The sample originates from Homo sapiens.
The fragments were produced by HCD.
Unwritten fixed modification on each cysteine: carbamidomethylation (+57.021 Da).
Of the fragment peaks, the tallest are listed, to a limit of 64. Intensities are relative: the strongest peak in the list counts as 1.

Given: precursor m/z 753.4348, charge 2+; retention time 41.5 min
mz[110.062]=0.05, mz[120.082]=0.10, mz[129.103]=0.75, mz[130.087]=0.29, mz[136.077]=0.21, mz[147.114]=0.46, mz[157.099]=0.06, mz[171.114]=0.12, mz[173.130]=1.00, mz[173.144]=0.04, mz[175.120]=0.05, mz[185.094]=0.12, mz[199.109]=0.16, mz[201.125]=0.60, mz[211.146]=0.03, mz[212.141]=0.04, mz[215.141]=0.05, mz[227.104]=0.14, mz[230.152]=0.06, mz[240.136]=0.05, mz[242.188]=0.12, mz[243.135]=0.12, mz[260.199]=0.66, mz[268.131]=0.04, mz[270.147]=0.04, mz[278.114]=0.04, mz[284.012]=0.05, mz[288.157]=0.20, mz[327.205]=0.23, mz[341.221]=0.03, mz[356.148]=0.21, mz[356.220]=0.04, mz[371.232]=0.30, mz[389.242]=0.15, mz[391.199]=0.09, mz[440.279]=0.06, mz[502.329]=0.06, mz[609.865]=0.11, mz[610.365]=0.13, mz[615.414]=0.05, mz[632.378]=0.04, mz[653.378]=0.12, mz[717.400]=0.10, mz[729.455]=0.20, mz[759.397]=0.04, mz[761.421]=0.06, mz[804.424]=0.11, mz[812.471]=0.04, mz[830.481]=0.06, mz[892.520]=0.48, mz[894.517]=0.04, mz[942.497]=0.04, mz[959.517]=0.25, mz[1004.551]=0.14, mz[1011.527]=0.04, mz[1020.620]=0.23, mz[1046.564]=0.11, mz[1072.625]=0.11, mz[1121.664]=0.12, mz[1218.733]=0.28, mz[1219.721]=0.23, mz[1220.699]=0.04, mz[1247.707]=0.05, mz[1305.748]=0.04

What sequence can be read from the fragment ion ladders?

The 2+ precursor ion, m/z 753.4348, has neutral mass 1504.855 Da.

Reading from the C-terminal end, the y series starts at water plus a proton (19.018):
y1 147.114: +128.096 = K
y2 260.199: +113.085 = L/I
y3 389.242: +129.043 = E
y4 502.329: +113.087 = L/I
y5 615.414: +113.085 = L/I
y6 729.455: +114.041 = N
y7 892.520: +163.065 = Y
y8 1020.620: +128.100 = K
y9 1121.664: +101.044 = T
y11 1305.748: +184.084 = a gap that fits P + S (order open)
From the last y ion to the whole peptide (MH+): 200.11 = a gap that fits L/I + S, or T + V (order open)

b-ion ladder, read starting at the N-terminus, from a single proton (1.007):
b2 201.125: +200.118 = a gap that fits L/I + S, or T + V (order open)
b3 288.157: +87.032 = S
b(n) 1004.551: +716.394 = unidentified residues

From b 288.157, y 1121.664 and the neutral mass: 97.05 = P

Putting the steps together: [200.118]SPTKYNLLELK. This is not a full sequence. Mass does not tell L from I, so L stands for either.

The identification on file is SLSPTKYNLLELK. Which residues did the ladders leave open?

SL accounts for the 200.118 gap (calc. 200.116).
Peptide mass: 1504.850 Da (calculated).

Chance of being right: 99%
Labelled peaks: 129.103 is y1-H2O, 130.087 is y1-NH3, 136.077 is Imm-Y, 147.114 is y1, 157.099 is int. SP-CO, 171.114 is int. PT-CO, 173.130 is a2, 185.094 is int. SP, 199.109 is int. PT, 201.125 is b2, 212.141 is int. TK-H2O, 215.141 is int. LE-CO, 230.152 is int. TK, 242.188 is y2-H2O, 243.135 is int. LE, 260.199 is y2, 270.147 is b3-H2O, 278.114 is int. YN, 288.157 is b3, 327.205 is int. PTK, 341.221 is int. NLL, 356.220 is int. LLE, 371.232 is y3-H2O, 389.242 is y3, 391.199 is int. YNL, 502.329 is y4, 609.865 is y10++, 610.365 is y10++ isotope, 615.414 is y5, 653.378 is y11++, 717.400 is int. PTKYNL, 729.455 is y6, 892.520 is y7, 1004.551 is b9, 1020.620 is y8, 1121.664 is y9, 1305.748 is y11